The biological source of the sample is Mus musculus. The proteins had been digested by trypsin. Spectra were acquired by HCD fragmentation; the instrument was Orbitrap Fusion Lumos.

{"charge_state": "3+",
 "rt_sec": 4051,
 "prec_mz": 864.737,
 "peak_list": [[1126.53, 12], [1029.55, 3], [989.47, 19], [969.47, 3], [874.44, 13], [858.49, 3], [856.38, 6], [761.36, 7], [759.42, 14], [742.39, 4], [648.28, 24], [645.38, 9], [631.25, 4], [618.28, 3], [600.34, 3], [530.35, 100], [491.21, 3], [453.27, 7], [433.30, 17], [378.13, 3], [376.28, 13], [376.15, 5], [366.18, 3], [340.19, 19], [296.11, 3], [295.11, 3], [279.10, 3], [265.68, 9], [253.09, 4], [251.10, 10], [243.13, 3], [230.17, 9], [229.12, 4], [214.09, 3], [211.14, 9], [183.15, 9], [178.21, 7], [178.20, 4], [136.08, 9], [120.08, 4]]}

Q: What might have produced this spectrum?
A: DYPLELFM(ox)SQC(cam)YGNVNDPGK(tmt), probability 99%

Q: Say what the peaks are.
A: 530.35 -> y3; 340.19 -> int. PLE; 433.30 -> y2; 759.42 -> y5; 376.28 -> y1; 251.10 -> a2; 265.68 -> y3^2; 136.08 -> imm Y; 183.15 -> int. PL-CO; 645.38 -> y4; 230.17 -> intact tag; 211.14 -> int. PL; 453.27 -> int. PLEL; 376.15 -> b3; 120.08 -> imm F; 742.39 -> y5-NH3; 279.10 -> b2; 600.34 -> int. PLELF; 295.11 -> int. FM(ox); 1029.55 -> y8; 243.13 -> int. LE; 618.28 -> b5; 858.49 -> y6

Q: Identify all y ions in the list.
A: y1, y2, y3, y4, y5, y6 and y8.

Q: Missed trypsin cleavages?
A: No site was missed.

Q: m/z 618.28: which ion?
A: The signal at m/z 618.28 is annotated b5: the first 5 residues (DYPLE), charge 1+.